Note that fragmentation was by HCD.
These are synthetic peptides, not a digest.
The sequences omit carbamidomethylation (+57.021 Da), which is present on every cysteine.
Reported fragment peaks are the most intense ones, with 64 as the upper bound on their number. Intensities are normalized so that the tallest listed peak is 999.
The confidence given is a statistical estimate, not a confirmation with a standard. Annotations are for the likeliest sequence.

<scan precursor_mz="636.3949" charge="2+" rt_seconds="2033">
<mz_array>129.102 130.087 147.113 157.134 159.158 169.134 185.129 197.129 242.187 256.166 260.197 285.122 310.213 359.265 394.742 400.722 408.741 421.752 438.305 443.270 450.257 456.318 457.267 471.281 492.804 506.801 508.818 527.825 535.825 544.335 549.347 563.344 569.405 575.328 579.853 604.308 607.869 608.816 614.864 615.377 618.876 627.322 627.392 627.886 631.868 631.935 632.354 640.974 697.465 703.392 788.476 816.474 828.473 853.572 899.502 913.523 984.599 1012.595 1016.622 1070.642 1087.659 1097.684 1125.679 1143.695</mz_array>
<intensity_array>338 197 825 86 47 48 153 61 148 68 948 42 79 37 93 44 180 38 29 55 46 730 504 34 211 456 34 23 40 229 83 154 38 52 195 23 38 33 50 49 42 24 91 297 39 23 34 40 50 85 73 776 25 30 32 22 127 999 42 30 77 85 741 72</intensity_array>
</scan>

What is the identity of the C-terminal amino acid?
K = lysine.

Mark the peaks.
129.10 y1-H2O, 130.09 y1-NH3, 147.11 y1, 157.13 a2, 169.13 int PV-CO, 185.13 b2, 197.13 int PV, 242.19 y2-H2O, 256.17 b3, 260.20 y2, 310.21 int LPV, 359.27 y3, 408.74 b7 2+, 438.31 y4-H2O, 456.32 y4, 457.27 b8 2+, 506.80 b9 2+, 508.82 y8 2+, 535.83 y9-NH3 2+, 544.34 y9 2+, 563.34 b10 2+, 569.41 y5, 575.33 b5, 579.85 y10 2+, 627.39 prec-H2O 2+, 627.89 prec-NH3 2+, 697.47 y6, 703.39 b6, 788.48 a7, 816.47 b7, 913.52 b8, 984.60 a9, 1012.60 b9, 1016.62 y8, 1070.64 y9-NH3, 1087.66 y9, 1097.68 a10, 1125.68 b10

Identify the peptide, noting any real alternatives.
LAAYRQLPVLK
Assignment confidence: 99%

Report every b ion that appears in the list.
b2, b3, b5, b6, b7, b8, b9 and b10.

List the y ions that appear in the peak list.
y1, y2, y3, y4, y5, y6, y8, y9 and y10.